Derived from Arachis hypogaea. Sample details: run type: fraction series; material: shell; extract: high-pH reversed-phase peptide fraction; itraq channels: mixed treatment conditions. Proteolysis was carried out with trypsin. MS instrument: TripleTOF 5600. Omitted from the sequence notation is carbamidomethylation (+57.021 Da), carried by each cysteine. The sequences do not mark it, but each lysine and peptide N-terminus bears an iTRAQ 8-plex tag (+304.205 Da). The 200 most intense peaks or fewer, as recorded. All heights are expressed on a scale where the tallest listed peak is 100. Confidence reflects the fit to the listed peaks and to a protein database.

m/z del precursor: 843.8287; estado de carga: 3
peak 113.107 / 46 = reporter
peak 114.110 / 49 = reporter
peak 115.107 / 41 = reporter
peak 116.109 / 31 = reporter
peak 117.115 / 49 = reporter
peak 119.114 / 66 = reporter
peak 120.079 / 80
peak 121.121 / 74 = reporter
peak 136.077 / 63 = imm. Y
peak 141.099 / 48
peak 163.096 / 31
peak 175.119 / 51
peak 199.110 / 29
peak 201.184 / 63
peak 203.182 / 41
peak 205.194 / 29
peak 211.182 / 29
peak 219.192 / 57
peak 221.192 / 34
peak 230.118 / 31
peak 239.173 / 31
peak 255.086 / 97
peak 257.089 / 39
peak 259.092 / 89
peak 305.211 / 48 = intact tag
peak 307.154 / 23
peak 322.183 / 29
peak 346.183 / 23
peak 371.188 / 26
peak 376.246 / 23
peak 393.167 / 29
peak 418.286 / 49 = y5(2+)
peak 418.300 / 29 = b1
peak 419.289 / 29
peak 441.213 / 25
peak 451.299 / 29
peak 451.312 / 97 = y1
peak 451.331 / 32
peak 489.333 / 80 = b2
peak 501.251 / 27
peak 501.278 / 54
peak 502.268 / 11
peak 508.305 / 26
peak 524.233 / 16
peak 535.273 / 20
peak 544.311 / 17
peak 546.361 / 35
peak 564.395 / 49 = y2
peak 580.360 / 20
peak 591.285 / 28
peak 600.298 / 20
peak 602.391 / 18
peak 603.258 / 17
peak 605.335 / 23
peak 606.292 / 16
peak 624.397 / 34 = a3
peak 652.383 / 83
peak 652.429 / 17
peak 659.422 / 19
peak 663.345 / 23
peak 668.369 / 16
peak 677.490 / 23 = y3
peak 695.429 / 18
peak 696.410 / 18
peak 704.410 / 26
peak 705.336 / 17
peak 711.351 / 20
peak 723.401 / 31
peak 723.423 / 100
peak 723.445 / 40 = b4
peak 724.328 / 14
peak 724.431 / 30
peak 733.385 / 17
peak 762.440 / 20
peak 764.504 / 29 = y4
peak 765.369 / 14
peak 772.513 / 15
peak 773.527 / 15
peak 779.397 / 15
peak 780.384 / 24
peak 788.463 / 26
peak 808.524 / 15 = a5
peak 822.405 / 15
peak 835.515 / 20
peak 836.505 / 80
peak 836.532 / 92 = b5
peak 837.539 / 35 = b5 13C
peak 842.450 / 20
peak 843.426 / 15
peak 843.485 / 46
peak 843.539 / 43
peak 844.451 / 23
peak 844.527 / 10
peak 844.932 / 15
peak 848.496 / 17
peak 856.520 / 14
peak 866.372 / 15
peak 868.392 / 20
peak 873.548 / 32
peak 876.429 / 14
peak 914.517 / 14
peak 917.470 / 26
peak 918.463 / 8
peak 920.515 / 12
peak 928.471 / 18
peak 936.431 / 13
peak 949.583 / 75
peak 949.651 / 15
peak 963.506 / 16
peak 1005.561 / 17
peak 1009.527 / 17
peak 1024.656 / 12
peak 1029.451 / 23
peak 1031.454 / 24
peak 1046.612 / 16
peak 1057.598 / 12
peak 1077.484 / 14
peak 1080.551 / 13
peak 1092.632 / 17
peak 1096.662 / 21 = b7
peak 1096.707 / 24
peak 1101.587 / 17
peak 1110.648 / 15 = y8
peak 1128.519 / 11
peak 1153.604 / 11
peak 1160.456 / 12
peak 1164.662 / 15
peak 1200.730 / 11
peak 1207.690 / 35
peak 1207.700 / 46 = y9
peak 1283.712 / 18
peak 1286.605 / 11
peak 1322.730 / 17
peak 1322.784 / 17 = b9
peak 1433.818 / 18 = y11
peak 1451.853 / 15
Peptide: LAYAILFPEPSTSASLLK 0.99
Modified residues: only the fixed ones
From protein: Uncharacterized protein (Ahy_B03g062943, A0A444ZVY7)
Protein positions: 52-69
Residues whose order the peaks leave open: Y3-A4, L6-F7, P8-E9, S11-S13